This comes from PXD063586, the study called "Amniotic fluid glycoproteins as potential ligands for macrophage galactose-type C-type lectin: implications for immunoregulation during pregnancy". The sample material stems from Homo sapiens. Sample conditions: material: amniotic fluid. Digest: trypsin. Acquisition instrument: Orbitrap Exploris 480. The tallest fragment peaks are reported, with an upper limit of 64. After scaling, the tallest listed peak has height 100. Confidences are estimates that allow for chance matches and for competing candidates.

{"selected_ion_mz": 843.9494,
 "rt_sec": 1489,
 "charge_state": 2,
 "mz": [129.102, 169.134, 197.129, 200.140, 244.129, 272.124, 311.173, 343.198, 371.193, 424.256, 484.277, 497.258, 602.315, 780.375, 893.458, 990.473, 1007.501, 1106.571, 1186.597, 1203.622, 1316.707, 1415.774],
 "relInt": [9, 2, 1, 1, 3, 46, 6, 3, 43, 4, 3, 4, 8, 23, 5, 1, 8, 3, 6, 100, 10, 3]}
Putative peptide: (+57.02)-VDVIPVNLPGEHGQR
Confidence: 0.60
Alternative assignments: VD(+57.02)VIPVNLPGEHGQR, 0.10
Labelled peaks under the best match: y4 (497.258); y7 +PGE (780.375); y8 +L (893.458); y9 +N (1007.501); y10 +V (1106.571); y11 +P (1203.622); y11²⁺ (602.315); y12 +I (1316.707); y13 +V (1415.774); b2 +(+57.02)-VD (272.124); b3 +V (371.193); b4 +I (484.277); y9-NH3 (990.473); y11-NH3 (1186.597); a1 (129.102); a2 (244.129); a3 (343.198); internal PV-CO (169.134); internal PV (197.129); internal PVN (311.173); internal IPVN (424.256)